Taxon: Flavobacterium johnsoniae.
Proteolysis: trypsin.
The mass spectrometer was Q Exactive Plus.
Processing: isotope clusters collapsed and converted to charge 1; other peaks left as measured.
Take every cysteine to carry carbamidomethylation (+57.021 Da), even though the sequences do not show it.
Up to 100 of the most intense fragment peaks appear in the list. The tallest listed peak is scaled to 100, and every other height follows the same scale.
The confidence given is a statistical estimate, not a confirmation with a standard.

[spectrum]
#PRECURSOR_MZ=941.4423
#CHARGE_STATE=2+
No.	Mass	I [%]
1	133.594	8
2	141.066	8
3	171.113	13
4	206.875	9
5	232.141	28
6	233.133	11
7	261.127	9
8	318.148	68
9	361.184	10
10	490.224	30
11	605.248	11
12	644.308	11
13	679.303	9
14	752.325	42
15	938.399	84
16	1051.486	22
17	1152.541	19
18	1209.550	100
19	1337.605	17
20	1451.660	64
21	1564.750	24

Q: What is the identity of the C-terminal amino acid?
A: Arginine, i.e. R.

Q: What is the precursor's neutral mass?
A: Neutral mass: 1880.870 Da; formula: (m/z − 1.00728) × 2.

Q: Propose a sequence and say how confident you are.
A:
- GIM[Oxidation]LNQGTIWFDEEGR (0.99)

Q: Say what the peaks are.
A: 171.113 (b2); 232.141 (y2); 233.133 (internal IM[Oxidation]-CO); 261.127 (internal IM[Oxidation]); 318.148 (b3); 361.184 (y3); 490.224 (y4); 605.248 (y5); 752.325 (y6); 938.399 (y7); 1051.486 (y8); 1152.541 (y9); 1209.550 (y10); 1337.605 (y11); 1451.660 (y12); 1564.750 (y13)